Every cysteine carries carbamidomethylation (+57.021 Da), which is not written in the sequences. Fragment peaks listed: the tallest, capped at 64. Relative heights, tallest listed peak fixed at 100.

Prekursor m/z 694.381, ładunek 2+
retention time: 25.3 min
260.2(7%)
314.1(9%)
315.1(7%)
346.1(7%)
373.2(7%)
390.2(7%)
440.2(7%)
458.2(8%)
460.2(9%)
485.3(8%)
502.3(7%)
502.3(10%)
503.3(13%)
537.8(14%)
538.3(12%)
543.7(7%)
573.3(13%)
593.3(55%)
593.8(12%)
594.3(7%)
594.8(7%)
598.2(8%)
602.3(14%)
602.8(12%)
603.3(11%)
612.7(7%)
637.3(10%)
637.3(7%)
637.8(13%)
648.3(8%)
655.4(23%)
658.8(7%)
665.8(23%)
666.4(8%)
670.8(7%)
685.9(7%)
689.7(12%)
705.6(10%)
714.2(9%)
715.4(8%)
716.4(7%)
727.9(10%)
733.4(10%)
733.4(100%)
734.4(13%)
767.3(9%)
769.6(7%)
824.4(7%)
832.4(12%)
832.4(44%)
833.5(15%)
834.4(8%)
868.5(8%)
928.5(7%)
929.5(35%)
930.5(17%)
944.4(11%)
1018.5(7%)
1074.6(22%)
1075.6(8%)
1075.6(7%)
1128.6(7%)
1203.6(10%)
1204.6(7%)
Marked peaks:
  260.2 y2
  373.2 y3
  502.3 y4
  573.3 y5
  733.4 y6
  832.4 y7
  1074.6 y8
  537.8 y8++
  1203.6 y9
  602.3 y9++
  658.8 y10++
  314.1 b3
  655.4 b5
  1128.6 b9
  485.3 y4-NH3
  593.3 y9-H2O++
  538.3 b4-H2O
  637.3 b5-H2O
  734.4 y6 iso1
  833.5 y7 iso1
  1075.6 y8 iso1
  1204.6 y9 iso1
Hits: {"ALEK(+114.04)VCAELIK": 0.99}
Mods: a diglycine remnant of ubiquitin on K4; Elemental formula: C60H106N16O19S; Protein match: 40S small subunit ribosomal protein uS10 (A0A7L5NSX9)

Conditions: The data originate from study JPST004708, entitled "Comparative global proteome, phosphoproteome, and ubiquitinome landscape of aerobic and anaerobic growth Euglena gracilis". Source organism: Euglena gracilis. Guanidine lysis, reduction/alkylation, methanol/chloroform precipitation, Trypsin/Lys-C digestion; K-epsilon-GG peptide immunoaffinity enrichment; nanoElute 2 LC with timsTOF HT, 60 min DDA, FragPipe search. Recorded for this sample: strain: NIES-48; material: cells; treatment: aerobic; medium: nitrogen-free modified Cramer-Myers medium pH 3.5; extract: K-epsilon-GG ubiquitin remnant peptide enrichment; method: timsTOF HT, 60 min gradient, DDA. Digestion was done with trypsin. Fragments were measured at unit resolution, so match them within 0.5 m/z.